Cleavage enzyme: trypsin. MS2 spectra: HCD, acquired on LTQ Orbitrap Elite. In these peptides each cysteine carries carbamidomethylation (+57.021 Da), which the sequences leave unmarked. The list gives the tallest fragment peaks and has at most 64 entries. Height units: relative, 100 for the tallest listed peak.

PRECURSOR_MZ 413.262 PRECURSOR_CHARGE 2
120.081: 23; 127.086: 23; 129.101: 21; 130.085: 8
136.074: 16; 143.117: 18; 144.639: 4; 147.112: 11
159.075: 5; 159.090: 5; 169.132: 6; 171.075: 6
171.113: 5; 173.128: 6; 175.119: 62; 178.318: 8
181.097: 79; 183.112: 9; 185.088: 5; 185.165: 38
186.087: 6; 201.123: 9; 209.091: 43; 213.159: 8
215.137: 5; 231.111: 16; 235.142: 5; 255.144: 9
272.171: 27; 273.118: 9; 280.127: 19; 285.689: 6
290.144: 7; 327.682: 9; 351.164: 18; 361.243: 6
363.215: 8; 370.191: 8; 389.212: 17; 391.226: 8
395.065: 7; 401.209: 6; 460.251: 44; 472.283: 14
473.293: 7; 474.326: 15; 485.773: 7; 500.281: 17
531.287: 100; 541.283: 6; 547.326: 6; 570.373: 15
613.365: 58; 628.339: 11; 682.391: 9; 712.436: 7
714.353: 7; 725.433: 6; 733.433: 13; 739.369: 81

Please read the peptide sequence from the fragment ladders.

The precursor is at m/z 413.262, its charge is 2+, and its neutral mass is 824.509 Da.

y ions: C-terminus first, starting mass water plus a proton (19.018):
y1 175.119: +156.101 = R
y2 272.171: +97.052 = P
y3 401.209: +129.038 = E
y4 500.281: +99.072 = V
y5 613.365: +113.084 = L/I
y6 712.436: +99.071 = V
Step from the last y ion to MH+: 113.08 = L/I

Spectrum assigned to LVLVEPR (calc. 824.512 Da). These steps cannot tell L from I.

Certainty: 0.95
Ions assigned: y1 = 175.12, y5 = 613.37, a2 = 185.17, y2 = 272.17, y4 = 500.28, y2-NH3 = 255.14, b2 = 213.16, y6 = 712.44, y3 = 401.21